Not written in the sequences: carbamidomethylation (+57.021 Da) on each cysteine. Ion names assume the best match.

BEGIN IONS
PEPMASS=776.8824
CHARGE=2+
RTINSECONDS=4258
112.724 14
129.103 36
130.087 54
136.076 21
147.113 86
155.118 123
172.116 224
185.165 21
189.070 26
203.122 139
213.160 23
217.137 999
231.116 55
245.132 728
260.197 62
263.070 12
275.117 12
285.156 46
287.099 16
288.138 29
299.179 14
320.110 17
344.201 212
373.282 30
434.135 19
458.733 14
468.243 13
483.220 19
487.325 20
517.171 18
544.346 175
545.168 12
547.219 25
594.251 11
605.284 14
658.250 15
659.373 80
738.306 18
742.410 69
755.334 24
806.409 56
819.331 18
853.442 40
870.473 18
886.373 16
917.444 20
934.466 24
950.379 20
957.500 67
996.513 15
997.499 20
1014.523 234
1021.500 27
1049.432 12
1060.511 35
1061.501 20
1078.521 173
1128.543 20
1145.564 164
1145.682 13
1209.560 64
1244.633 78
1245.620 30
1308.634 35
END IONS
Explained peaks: 147.113 (y1 +K), 260.197 (y2 +L), 373.282 (y3 +L), 487.325 (y4 +N), 544.346 (y5 +G), 659.373 (y6 +D), 806.409 (y7 +M(ox)), 934.466 (y8 +Q), 1021.500 (y9 +S), 1078.521 (y10 +G), 1209.560 (y11 +M), 605.284 (y11++), 1308.634 (y12 +V), 245.132 (b2 +MI), 344.201 (b3 +V), 129.103 (y1-H2O), 130.087 (y1-NH3), 742.410 (y7-CH4SO), 870.473 (y8-CH4SO), 917.444 (y8-NH3), 458.733 (y8-H2O++), 957.500 (y9-CH4SO), 1014.523 (y10-CH4SO), 1060.511 (y10-H2O), 1061.501 (y10-NH3), 1145.564 (y11-CH4SO), 1244.633 (y12-CH4SO), 217.137 (a2), 185.165 (int. IV-CO), 189.070 (int. MG), 203.122 (int. VM-CO), 213.160 (int. IV), 231.116 (int. VM), 263.070 (int. M(ox)D), 285.156 (int. GNL), 287.099 (int. DGN), 288.138 (int. VMG), 434.135 (int. M(ox)DGN)
Peptide call: MIVMGSQM(ox)DGNLLK (almost certain, 99%)
Error: +2.8 ppm | Backbone bonds with an ion: 12 of 13

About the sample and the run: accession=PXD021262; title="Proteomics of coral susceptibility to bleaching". Coral tissue and skeleton crushed, sonicated in 6 M urea, reduced (TCEP), alkylated (IAA), trypsin digested, C18 desalted with PRTC standard; 90 min 5–35% acetonitrile gradient on 40 cm C18 column, Q Exactive HF, DDA. Recorded for this sample: organism: Montipora capitata; material: coral tissue and skeletal matrix. Digestion enzyme: trypsin. Ions fragmented via HCD.